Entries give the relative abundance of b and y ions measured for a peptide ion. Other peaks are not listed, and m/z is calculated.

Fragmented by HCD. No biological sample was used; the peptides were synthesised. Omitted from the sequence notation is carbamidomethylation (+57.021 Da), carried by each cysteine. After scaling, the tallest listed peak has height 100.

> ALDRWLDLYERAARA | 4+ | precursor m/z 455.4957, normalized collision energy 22
185.128	4	b2
228.632	1	b4++
272.669	1	y5++
279.484	1	y7+++
300.155	1	b3
317.179	1	y8+++
321.672	1	b5++
337.191	1	y6++
355.521	1	y9+++
378.214	1	b6++
393.216	1	y10+++
418.722	4	y7++
435.727	1	b7++
455.242	1	y11+++
456.257	1	b4
475.264	8	y8++
507.276	4	y12+++
532.778	26	y9++
545.618	100	y13+++
577.309	1	b14+++
583.313	26	y14+++
589.320	3	y10++
642.336	3	b5
682.359	1	y11++
755.420	1	b6
870.447	1	b7

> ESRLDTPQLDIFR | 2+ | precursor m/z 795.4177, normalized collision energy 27
175.119	15	y1
373.183	6	b3
435.271	48	y3
464.230	4	b8++
550.298	5	y4
578.286	5	b10++
601.294	59	b5
702.342	8	b6
730.896	100	y12++
888.494	21	y7
989.541	55	y8
1040.537	4	b9
1104.568	8	y9
1155.564	50	b10
1217.652	10	y10
1415.717	7	b12

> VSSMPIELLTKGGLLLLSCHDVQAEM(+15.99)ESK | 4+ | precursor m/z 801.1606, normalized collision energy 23
147.113	2	y1
187.108	30	b2
234.145	3	y2
274.140	12	b3
405.180	5	b4
510.223	2	y4
595.261	1	y10++
628.850	2	b12++
675.277	1	y11++
710.303	2	y6
718.793	3	y12++
744.705	2	y20+++
775.335	2	y13++
820.094	2	y22+++
831.877	4	y14++
838.361	1	y7
857.444	2	b8
863.108	3	y23+++
888.419	3	y15++
900.803	3	y24+++
933.154	100	y25+++
973.471	2	y17++
976.834	9	y26+++
1001.982	6	y18++
1005.845	62	y27+++
1034.855	40	y28+++
1052.456	1	y9
1066.030	2	y19++
1071.575	1	b10
1116.554	4	y20++
1173.096	2	y21++
1294.159	1	y23++

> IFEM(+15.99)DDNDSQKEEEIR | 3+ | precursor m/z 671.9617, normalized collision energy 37
175.119	61	y1
261.160	44	b2
288.203	100	y2
402.217	9	y6++
417.246	30	y3
509.762	10	y8++
546.288	54	y4
567.275	16	y9++
624.297	31	y10++
675.331	92	y5
681.810	26	y11++
739.324	35	y12++
803.426	64	y6
812.841	15	y13++
931.484	31	y7
1018.516	52	y8
1133.543	18	y9
1247.586	20	y10
1477.640	21	y12

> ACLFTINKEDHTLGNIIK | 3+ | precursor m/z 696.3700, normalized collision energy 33
147.113	31	y1
187.144	14	y3++
232.075	100	b2
260.197	19	y2
345.159	30	b3
373.281	4	y3
544.345	13	y5
634.354	6	y11++
657.429	13	y6
665.316	3	b11++
691.375	24	y12++
715.840	3	b12++
747.917	17	y13++
758.477	17	y7
798.441	42	y14++
857.914	19	b15++
871.975	48	y15++
895.536	8	y8
914.457	6	b16++
928.517	34	y16++
1008.533	6	y17++
1010.563	10	y9
1077.540	6	b9
1139.605	19	y10
1192.567	4	b10
1267.700	8	y11
1381.743	9	y12

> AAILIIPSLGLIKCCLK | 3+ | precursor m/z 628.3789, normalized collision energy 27
143.081	4	b2
147.113	1	y1
256.166	34	b3
260.197	1	y2
354.680	1	y5++
369.250	21	b4
420.228	1	y3
482.334	9	b5
496.275	1	y8++
552.817	1	y9++
580.258	2	y4
595.418	1	b6
596.333	2	y10++
644.859	100	y11++
701.401	54	y12++
708.353	2	y5
757.943	60	y13++
812.470	1	b15++
814.486	42	y14++
821.437	2	y6
871.028	5	y15++
906.546	1	y16++
934.521	1	y7
991.543	4	y8
1104.627	1	y9
1191.659	1	y10
1288.712	9	y11
1401.796	1	y12

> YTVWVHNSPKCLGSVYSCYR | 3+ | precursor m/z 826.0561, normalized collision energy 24
265.118	31	b2
364.187	11	b3
550.266	18	b4
585.245	16	y4
686.827	13	b11++
743.369	14	b12++
745.350	15	y12++
748.308	54	y5
786.393	11	b6
788.866	22	y13++
815.396	15	b14++
845.887	22	y14++
864.930	16	b15++
900.436	13	b7
914.417	100	y15++
934.409	14	y7
946.462	13	b16++
963.951	62	y16++
987.468	22	b8
991.430	46	y8
1056.991	57	y17++
1104.514	19	y9
1106.525	54	y18++
1157.049	15	y19++
1264.545	22	y10

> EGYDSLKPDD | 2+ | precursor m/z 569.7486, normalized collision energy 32
134.045	10	y1
187.071	12	b2
249.072	8	y2
337.671	1	y6++
346.124	100	y3
350.135	2	b3
465.162	2	b4
474.219	52	y4
476.717	1	y8++
552.194	1	b5
587.304	16	y5
665.278	1	b6
674.336	33	y6
789.362	32	y7
952.426	4	y8
1005.452	1	b9
1009.447	3	y9

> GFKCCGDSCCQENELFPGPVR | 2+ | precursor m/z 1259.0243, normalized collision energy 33
175.119	10	y1
333.192	3	b3
371.240	3	y3
428.262	8	y4
493.223	16	b4
525.314	100	y5
653.253	3	b5
672.383	33	y6
785.467	15	y7
825.302	8	b7
914.509	6	y8
1028.552	13	y9
1072.365	2	b9
1156.979	12	y19++
1285.654	8	y11
1445.684	10	y12
1605.715	8	y13
1692.747	17	y14
1864.795	7	y16
1992.734	4	b16